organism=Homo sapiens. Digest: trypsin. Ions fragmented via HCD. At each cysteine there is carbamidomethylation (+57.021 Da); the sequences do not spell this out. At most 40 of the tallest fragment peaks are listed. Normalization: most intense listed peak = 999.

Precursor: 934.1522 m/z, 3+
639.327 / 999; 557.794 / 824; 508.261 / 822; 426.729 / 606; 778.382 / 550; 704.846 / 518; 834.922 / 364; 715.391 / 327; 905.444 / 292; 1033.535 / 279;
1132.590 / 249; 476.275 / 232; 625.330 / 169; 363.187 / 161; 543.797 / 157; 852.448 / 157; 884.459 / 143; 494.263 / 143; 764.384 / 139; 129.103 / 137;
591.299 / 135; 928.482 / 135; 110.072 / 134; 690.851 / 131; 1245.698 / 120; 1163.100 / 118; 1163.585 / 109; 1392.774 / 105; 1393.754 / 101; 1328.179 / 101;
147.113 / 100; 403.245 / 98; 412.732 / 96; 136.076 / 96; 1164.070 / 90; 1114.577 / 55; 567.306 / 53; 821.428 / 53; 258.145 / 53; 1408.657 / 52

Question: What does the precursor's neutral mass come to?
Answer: Multiplying (m/z − 1.00728) by 3 gives a neutral mass of 2799.435 Da.

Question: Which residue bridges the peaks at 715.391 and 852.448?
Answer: Gap: 137.057 | Match: histidine (H) | Residue mass: 137.059

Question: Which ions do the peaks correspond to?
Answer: [(147.113, "y1"), (363.187, "y3"), (476.275, "y4"), (591.299, "y5"), (905.444, "y7"), (1033.535, "y8"), (1132.590, "y9"), (1245.698, "y10"), (1392.774, "y11"), (403.245, "b3"), (715.391, "b6"), (852.448, "b7"), (426.729, "b7²⁺"), (508.261, "b8²⁺"), (1114.577, "b9"), (557.794, "b9²⁺"), (639.327, "b10²⁺"), (704.846, "b11²⁺"), (778.382, "b12²⁺"), (834.922, "b13²⁺"), (884.459, "b14²⁺"), (1163.100, "b18²⁺"), (129.103, "y1-H2O"), (258.145, "y2-H2O"), (928.482, "precursor-NH3³⁺"), (110.072, "immonium H"), (136.076, "immonium Y")]

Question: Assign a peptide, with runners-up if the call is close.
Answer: RFVPSQHYVYMFLVKWQDLSEK
Estimated confidence: 0.99

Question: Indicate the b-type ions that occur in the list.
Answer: b3, b6, b7, b8, b9, b10, b11, b12, b13, b14 and b18.

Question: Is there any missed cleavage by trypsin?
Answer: n = 2; after R1 and K15.

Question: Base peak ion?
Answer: The annotation at m/z 639.327 is b10²⁺, which stands for the first 10 residues (RFVPSQHYVY), charge 2+.

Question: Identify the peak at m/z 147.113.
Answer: The ion observed at m/z 147.113 is y1. It represents the last residue (K), charge 1+.